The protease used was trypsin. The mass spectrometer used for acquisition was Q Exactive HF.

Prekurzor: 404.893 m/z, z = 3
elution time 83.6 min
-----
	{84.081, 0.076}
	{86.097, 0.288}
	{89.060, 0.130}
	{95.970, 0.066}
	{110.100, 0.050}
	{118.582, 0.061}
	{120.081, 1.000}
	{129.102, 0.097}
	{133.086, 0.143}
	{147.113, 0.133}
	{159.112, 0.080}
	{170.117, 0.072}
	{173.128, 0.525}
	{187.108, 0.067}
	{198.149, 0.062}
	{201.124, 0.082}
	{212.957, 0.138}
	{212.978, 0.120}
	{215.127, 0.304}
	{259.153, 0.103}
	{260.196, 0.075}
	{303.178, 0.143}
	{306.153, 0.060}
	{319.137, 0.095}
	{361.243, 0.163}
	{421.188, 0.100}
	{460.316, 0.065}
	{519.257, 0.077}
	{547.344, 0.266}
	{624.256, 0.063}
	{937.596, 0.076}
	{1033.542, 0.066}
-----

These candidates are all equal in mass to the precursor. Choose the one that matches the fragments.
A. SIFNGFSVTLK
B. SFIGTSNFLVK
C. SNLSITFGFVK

The answer is A. Totals of matched b and y ions: 7 for A, 1 for B and 1 for C.

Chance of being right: 0.99
What each peak is:
147.113  y_1
260.196  y_2
361.243  y_3
460.316  y_4
547.344  y_5
201.124  b_2
519.257  b_5
129.102  y_1-H2O
173.128  a_2
159.112  int(SV-CO)
187.108  int(SV)
84.081  imm(K-NH3)
86.097  imm(L/I)
120.081  imm(F)